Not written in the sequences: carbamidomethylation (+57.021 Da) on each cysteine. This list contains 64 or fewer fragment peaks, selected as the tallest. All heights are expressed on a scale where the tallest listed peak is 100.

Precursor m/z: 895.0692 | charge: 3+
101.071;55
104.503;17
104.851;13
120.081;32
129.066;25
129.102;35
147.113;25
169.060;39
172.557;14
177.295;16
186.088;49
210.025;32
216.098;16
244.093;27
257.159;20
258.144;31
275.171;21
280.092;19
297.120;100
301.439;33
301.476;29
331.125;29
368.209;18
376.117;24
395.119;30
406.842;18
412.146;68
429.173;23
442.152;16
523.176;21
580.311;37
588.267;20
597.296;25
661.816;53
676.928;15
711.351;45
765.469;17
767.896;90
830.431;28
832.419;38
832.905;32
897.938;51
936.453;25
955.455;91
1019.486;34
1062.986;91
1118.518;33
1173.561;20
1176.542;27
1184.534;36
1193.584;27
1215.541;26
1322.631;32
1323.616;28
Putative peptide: EGQDQSQDMELVETRPSGDGTFQK selected as M+1 [0.90]
Modifications: none
Molecular formula: C109H172N32O45S
Share of listed intensity explained: 73%
Bonds covered: 14 of 23
Observed mass: 2682.186 Da (M+1 peak)
Order not fixed by the main ion series: E1-Q3, D4-Q5, T14-R15, P16-D19, G20-F22
Peak labels: immonium Q = 101.071, immonium F = 120.081, y1-H2O = 129.102, y1 = 147.113, b2-H2O = 169.060, int. GQ = 186.088, int. QS = 216.098, int. QD = 244.093, y2-H2O = 257.159, y2-NH3 = 258.144, y2 = 275.171, b3-H2O = 297.120, int. DQS = 331.125, int. DME = 376.117, b4-H2O = 412.146, int. GQDQ = 429.173, y5 = 580.311, y11 2+ = 597.296, y12 2+ = 661.816, y13 2+ = 711.351, y14 2+ = 767.896, y15 2+ = 832.419, y16 2+ = 897.938, y9 = 936.453, y17 2+ = 955.455, y18 2+ = 1019.486, y19 2+ = 1062.986, y20-NH3 2+ = 1118.518, y11-NH3 = 1176.542, y21 2+ = 1184.534, y11 = 1193.584, y12 = 1322.631

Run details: The origin of the sample is Sus scrofa domesticus. Peptides were generated by digestion with trypsin. Peptides were fragmented with HCD and the spectra were recorded on Q Exactive HF.